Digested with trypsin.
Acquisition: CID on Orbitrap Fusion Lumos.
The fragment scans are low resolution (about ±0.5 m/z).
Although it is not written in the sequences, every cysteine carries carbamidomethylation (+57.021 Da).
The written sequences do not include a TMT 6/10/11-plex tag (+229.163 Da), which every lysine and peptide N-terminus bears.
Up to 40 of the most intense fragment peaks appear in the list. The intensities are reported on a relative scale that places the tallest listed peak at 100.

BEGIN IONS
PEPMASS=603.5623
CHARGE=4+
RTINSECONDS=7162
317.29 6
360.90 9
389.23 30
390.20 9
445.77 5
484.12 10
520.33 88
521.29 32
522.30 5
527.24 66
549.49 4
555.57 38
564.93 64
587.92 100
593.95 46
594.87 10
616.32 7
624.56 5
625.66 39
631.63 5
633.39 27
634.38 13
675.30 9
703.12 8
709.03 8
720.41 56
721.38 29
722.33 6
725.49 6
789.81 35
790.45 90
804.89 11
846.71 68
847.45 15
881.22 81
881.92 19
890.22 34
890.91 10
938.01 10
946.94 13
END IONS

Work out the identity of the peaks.
y5²⁺ = 317.29, y6²⁺ = 360.90, y3 = 389.23, y3 isotope = 390.20, b9³⁺ = 445.77, b10³⁺ = 484.12, y4 = 520.33, y4 isotope = 521.29, b11³⁺ = 527.24, b12³⁺ = 564.93, b13³⁺ = 593.95, y5-NH3 = 616.32, b8²⁺ = 624.56, y5 = 633.39, y5 isotope = 634.38, b15³⁺ = 675.30, b16³⁺ = 709.03, y6 = 720.41, y6 isotope = 721.38, b10²⁺ = 725.49, b11²⁺ = 789.81, b12²⁺ = 846.71, b13²⁺ = 890.22, b14²⁺ = 946.94

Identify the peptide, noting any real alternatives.
LIEHCDHISDEISIMTLR [99%]

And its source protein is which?
FHF complex subunit HOOK interacting protein 2A (FHIP2A, Q5W0V3), residues 456 to 473.

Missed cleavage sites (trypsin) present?
None were missed.